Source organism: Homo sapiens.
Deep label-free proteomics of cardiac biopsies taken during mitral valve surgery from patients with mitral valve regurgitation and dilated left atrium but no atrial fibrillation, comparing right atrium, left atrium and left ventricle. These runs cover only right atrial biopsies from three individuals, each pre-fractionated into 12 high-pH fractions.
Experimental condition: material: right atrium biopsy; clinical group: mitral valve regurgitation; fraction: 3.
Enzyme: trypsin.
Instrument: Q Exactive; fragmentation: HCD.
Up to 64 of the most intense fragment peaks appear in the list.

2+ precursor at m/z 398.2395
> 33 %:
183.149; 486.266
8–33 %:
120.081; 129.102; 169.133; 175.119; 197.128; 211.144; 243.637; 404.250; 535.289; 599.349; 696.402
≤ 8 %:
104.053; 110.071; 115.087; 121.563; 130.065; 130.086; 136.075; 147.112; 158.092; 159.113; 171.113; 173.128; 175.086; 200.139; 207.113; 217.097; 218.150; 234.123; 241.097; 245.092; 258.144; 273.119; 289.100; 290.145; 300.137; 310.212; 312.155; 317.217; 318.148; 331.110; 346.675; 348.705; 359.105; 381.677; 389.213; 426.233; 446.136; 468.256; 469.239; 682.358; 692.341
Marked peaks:
y_4	486.266
internal PI-CO	183.149
b_2	197.128
y_6	696.402
y_5	599.349
y_1	175.119
y_4(2+)	243.637
a_2	169.133
internal PI	211.144
y_4-NH3	469.239
y_6(2+)	348.705
y_3	389.213
internal PVD	312.155
y_2-NH3	273.119
y_2	290.145
y_4-H2O	468.256
b_3	310.212
y_1-NH3	158.092
Possible sequences:
1. VPIPVDR (confidence 0.99)
Theoretical neutral mass: 794.4650 Da; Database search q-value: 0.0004; Species: Homo sapiens; Observed mass: 794.464 Da; Residues the ladder does not order: none